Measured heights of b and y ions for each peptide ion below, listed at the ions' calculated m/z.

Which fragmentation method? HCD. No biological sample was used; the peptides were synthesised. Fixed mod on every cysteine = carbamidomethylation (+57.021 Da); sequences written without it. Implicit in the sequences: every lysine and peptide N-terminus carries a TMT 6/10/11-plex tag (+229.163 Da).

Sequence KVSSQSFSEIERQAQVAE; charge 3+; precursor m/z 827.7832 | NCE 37
- m/z = 148.06 | intensity = 67 | ann = y1
- m/z = 219.10 | intensity = 57 | ann = y2
- m/z = 294.22 | intensity = 35 | ann = b1(2+)
- m/z = 318.17 | intensity = 4 | ann = y3
- m/z = 343.75 | intensity = 27 | ann = b2(2+)
- m/z = 387.27 | intensity = 46 | ann = b3(2+)
- m/z = 430.78 | intensity = 42 | ann = b4(2+)
- m/z = 494.81 | intensity = 97 | ann = b5(2+)
- m/z = 538.33 | intensity = 100 | ann = b6(2+)
- m/z = 587.43 | intensity = 39 | ann = b1
- m/z = 611.86 | intensity = 43 | ann = b7(2+)
- m/z = 655.38 | intensity = 53 | ann = b8(2+)
- m/z = 686.50 | intensity = 10 | ann = b2
- m/z = 719.90 | intensity = 97 | ann = b9(2+)
- m/z = 773.53 | intensity = 10 | ann = b3
- m/z = 776.44 | intensity = 24 | ann = b10(2+)
- m/z = 801.42 | intensity = 24 | ann = y7
- m/z = 840.96 | intensity = 22 | ann = b11(2+)
- m/z = 860.56 | intensity = 9 | ann = b4
- m/z = 919.01 | intensity = 10 | ann = b12(2+)
- m/z = 930.46 | intensity = 16 | ann = y8
- m/z = 983.04 | intensity = 13 | ann = b13(2+)
- m/z = 988.62 | intensity = 9 | ann = b5
- m/z = 1018.56 | intensity = 22 | ann = b14(2+)
- m/z = 1043.55 | intensity = 23 | ann = y9
- m/z = 1075.65 | intensity = 8 | ann = b6
- m/z = 1082.59 | intensity = 43 | ann = b15(2+)
- m/z = 1132.13 | intensity = 5 | ann = b16(2+)
- m/z = 1172.59 | intensity = 11 | ann = y10
- m/z = 1259.62 | intensity = 32 | ann = y11
- m/z = 1406.69 | intensity = 9 | ann = y12
- m/z = 1438.79 | intensity = 4 | ann = b9
- m/z = 1493.72 | intensity = 13 | ann = y13

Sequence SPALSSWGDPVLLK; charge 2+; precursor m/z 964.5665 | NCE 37
- m/z = 317.20 | intensity = 46 | ann = b1
- m/z = 376.28 | intensity = 50 | ann = y1
- m/z = 414.26 | intensity = 1 | ann = b2
- m/z = 485.29 | intensity = 28 | ann = b3
- m/z = 489.36 | intensity = 32 | ann = y2
- m/z = 598.38 | intensity = 25 | ann = b4
- m/z = 602.44 | intensity = 30 | ann = y3
- m/z = 685.41 | intensity = 18 | ann = b5
- m/z = 701.51 | intensity = 3 | ann = y4
- m/z = 772.44 | intensity = 15 | ann = b6
- m/z = 798.57 | intensity = 100 | ann = y5
- m/z = 806.47 | intensity = 2 | ann = y13(2+)
- m/z = 913.59 | intensity = 5 | ann = y6
- m/z = 958.52 | intensity = 6 | ann = b7
- m/z = 970.61 | intensity = 13 | ann = y7
- m/z = 1015.54 | intensity = 5 | ann = b8
- m/z = 1130.57 | intensity = 47 | ann = b9
- m/z = 1156.69 | intensity = 6 | ann = y8
- m/z = 1227.62 | intensity = 2 | ann = b10
- m/z = 1243.72 | intensity = 5 | ann = y9
- m/z = 1326.69 | intensity = 6 | ann = b11
- m/z = 1330.76 | intensity = 7 | ann = y10
- m/z = 1439.77 | intensity = 3 | ann = b12
- m/z = 1443.84 | intensity = 2 | ann = y11
- m/z = 1552.86 | intensity = 2 | ann = b13
- m/z = 1611.93 | intensity = 5 | ann = y13

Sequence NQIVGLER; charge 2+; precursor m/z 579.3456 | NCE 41
- m/z = 175.12 | intensity = 100 | ann = y1
- m/z = 304.16 | intensity = 7 | ann = y2
- m/z = 344.21 | intensity = 34 | ann = b1
- m/z = 417.25 | intensity = 3 | ann = y3
- m/z = 472.27 | intensity = 97 | ann = b2
- m/z = 474.27 | intensity = 18 | ann = y4
- m/z = 573.34 | intensity = 21 | ann = y5
- m/z = 585.36 | intensity = 70 | ann = b3
- m/z = 684.42 | intensity = 29 | ann = b4
- m/z = 686.42 | intensity = 15 | ann = y6
- m/z = 741.45 | intensity = 68 | ann = b5
- m/z = 814.48 | intensity = 13 | ann = y7
- m/z = 854.53 | intensity = 13 | ann = b6

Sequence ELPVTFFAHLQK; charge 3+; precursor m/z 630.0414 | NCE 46
- m/z = 359.21 | intensity = 66 | ann = b1
- m/z = 376.28 | intensity = 38 | ann = y1
- m/z = 377.74 | intensity = 5 | ann = y4(2+)
- m/z = 472.30 | intensity = 100 | ann = b2
- m/z = 504.33 | intensity = 55 | ann = y2
- m/z = 569.35 | intensity = 16 | ann = b3
- m/z = 617.42 | intensity = 43 | ann = y3
- m/z = 668.42 | intensity = 41 | ann = b4
- m/z = 754.48 | intensity = 10 | ann = y4
- m/z = 769.47 | intensity = 45 | ann = b5
- m/z = 825.51 | intensity = 5 | ann = y5
- m/z = 916.53 | intensity = 18 | ann = b6
- m/z = 972.58 | intensity = 2 | ann = y6
- m/z = 1063.60 | intensity = 9 | ann = b7
- m/z = 1134.64 | intensity = 4 | ann = b8

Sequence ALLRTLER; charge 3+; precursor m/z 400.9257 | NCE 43
- m/z = 175.12 | intensity = 76 | ann = y1
- m/z = 301.21 | intensity = 100 | ann = b1
- m/z = 304.16 | intensity = 15 | ann = y2
- m/z = 337.70 | intensity = 2 | ann = y5(2+)
- m/z = 342.24 | intensity = 13 | ann = b4(2+)
- m/z = 392.77 | intensity = 3 | ann = b5(2+)
- m/z = 394.24 | intensity = 2 | ann = y6(2+)
- m/z = 414.29 | intensity = 61 | ann = b2
- m/z = 417.25 | intensity = 14 | ann = y3
- m/z = 450.78 | intensity = 2 | ann = y7(2+)
- m/z = 518.29 | intensity = 23 | ann = y4
- m/z = 527.38 | intensity = 14 | ann = b3

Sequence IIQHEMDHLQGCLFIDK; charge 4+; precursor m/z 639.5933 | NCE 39
- m/z = 343.25 | intensity = 10 | ann = b1
- m/z = 361.23 | intensity = 7 | ann = b4(2+)
- m/z = 376.28 | intensity = 67 | ann = y1
- m/z = 411.88 | intensity = 5 | ann = b8(3+)
- m/z = 425.75 | intensity = 9 | ann = b5(2+)
- m/z = 456.34 | intensity = 10 | ann = b2
- m/z = 491.30 | intensity = 100 | ann = y2
- m/z = 511.27 | intensity = 14 | ann = b11(3+)
- m/z = 548.79 | intensity = 26 | ann = b7(2+)
- m/z = 564.61 | intensity = 4 | ann = b12(3+)
- m/z = 584.40 | intensity = 19 | ann = b3
- m/z = 604.39 | intensity = 63 | ann = y3
- m/z = 617.32 | intensity = 53 | ann = b8(2+)
- m/z = 673.86 | intensity = 25 | ann = b9(2+)
- m/z = 721.46 | intensity = 5 | ann = b4
- m/z = 737.89 | intensity = 25 | ann = b10(2+)
- m/z = 751.46 | intensity = 23 | ann = y4
- m/z = 766.40 | intensity = 14 | ann = b11(2+)
- m/z = 846.41 | intensity = 19 | ann = b12(2+)
- m/z = 850.50 | intensity = 6 | ann = b5
- m/z = 864.54 | intensity = 4 | ann = y5
- m/z = 902.96 | intensity = 4 | ann = b13(2+)
- m/z = 1096.57 | intensity = 15 | ann = b7
- m/z = 1233.62 | intensity = 4 | ann = b8

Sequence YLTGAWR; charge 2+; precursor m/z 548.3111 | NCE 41
- m/z = 175.12 | intensity = 100 | ann = y1
- m/z = 393.23 | intensity = 34 | ann = b1
- m/z = 489.26 | intensity = 11 | ann = y4
- m/z = 506.32 | intensity = 19 | ann = b2
- m/z = 590.30 | intensity = 11 | ann = y5
- m/z = 607.37 | intensity = 15 | ann = b3
- m/z = 664.39 | intensity = 49 | ann = b4
- m/z = 703.39 | intensity = 17 | ann = y6
- m/z = 735.42 | intensity = 38 | ann = b5
- m/z = 921.50 | intensity = 6 | ann = b6

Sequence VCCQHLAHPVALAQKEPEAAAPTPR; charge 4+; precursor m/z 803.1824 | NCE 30
- m/z = 457.71 | intensity = 17 | ann = b5(2+)
- m/z = 514.25 | intensity = 17 | ann = b6(2+)
- m/z = 549.77 | intensity = 28 | ann = b7(2+)
- m/z = 618.30 | intensity = 39 | ann = b8(2+)
- m/z = 704.73 | intensity = 11 | ann = y18(3+)
- m/z = 767.75 | intensity = 17 | ann = b16(3+)
- m/z = 890.00 | intensity = 11 | ann = y15(2+)
- m/z = 909.48 | intensity = 11 | ann = y9
- m/z = 939.54 | intensity = 6 | ann = y16(2+)
- m/z = 988.06 | intensity = 100 | ann = y17(2+)
- m/z = 1027.50 | intensity = 6 | ann = b6
- m/z = 1056.59 | intensity = 11 | ann = y18(2+)
- m/z = 1092.11 | intensity = 11 | ann = y19(2+)
- m/z = 1098.54 | intensity = 17 | ann = b7

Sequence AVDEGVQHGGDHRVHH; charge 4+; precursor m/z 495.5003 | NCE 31
- m/z = 156.08 | intensity = 55 | ann = y1
- m/z = 274.66 | intensity = 4 | ann = y4(2+)
- m/z = 293.14 | intensity = 2 | ann = y2
- m/z = 301.21 | intensity = 2 | ann = b1
- m/z = 343.19 | intensity = 100 | ann = y5(2+)
- m/z = 351.17 | intensity = 6 | ann = y9(3+)
- m/z = 392.20 | intensity = 1 | ann = y3
- m/z = 400.28 | intensity = 5 | ann = b2
- m/z = 426.88 | intensity = 1 | ann = y11(3+)
- m/z = 445.89 | intensity = 5 | ann = y12(3+)
- m/z = 457.72 | intensity = 18 | ann = y8(2+)
- m/z = 488.90 | intensity = 4 | ann = y13(3+)
- m/z = 515.30 | intensity = 27 | ann = b3
- m/z = 526.25 | intensity = 29 | ann = y9(2+)
- m/z = 527.24 | intensity = 2 | ann = y14(3+)
- m/z = 529.93 | intensity = 4 | ann = b13(3+)
- m/z = 533.28 | intensity = 11 | ann = b8(2+)
- m/z = 548.31 | intensity = 14 | ann = y4
- m/z = 561.79 | intensity = 6 | ann = b9(2+)
- m/z = 562.96 | intensity = 2 | ann = b14(3+)
- m/z = 590.28 | intensity = 6 | ann = y10(2+)
- m/z = 608.64 | intensity = 30 | ann = b15(3+)
- m/z = 639.81 | intensity = 5 | ann = y11(2+)
- m/z = 644.35 | intensity = 12 | ann = b4
- m/z = 647.81 | intensity = 84 | ann = b11(2+)
- m/z = 668.32 | intensity = 2 | ann = y12(2+)
- m/z = 685.36 | intensity = 10 | ann = y5
- m/z = 701.37 | intensity = 48 | ann = b5
- m/z = 790.36 | intensity = 1 | ann = y14(2+)
- m/z = 800.44 | intensity = 27 | ann = b6
- m/z = 914.43 | intensity = 7 | ann = y8
- m/z = 928.49 | intensity = 24 | ann = b7

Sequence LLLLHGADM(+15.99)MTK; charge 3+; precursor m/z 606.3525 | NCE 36
- m/z = 343.25 | intensity = 11 | ann = b1
- m/z = 376.28 | intensity = 25 | ann = y1
- m/z = 378.20 | intensity = 1 | ann = y4(2+)
- m/z = 410.29 | intensity = 32 | ann = b5(2+)
- m/z = 438.80 | intensity = 48 | ann = b6(2+)
- m/z = 456.34 | intensity = 26 | ann = b2
- m/z = 474.32 | intensity = 13 | ann = b7(2+)
- m/z = 477.32 | intensity = 40 | ann = y2
- m/z = 531.83 | intensity = 55 | ann = b8(2+)
- m/z = 568.28 | intensity = 7 | ann = y8(2+)
- m/z = 569.42 | intensity = 74 | ann = b3
- m/z = 605.35 | intensity = 11 | ann = b9(2+)
- m/z = 608.36 | intensity = 27 | ann = y3
- m/z = 670.87 | intensity = 2 | ann = b10(2+)
- m/z = 682.51 | intensity = 100 | ann = b4
- m/z = 755.40 | intensity = 12 | ann = y4
- m/z = 819.57 | intensity = 6 | ann = b5
- m/z = 870.43 | intensity = 7 | ann = y5
- m/z = 876.59 | intensity = 2 | ann = b6
- m/z = 941.46 | intensity = 4 | ann = y6
- m/z = 998.48 | intensity = 9 | ann = y7
- m/z = 1062.65 | intensity = 2 | ann = b8
- m/z = 1135.54 | intensity = 1 | ann = y8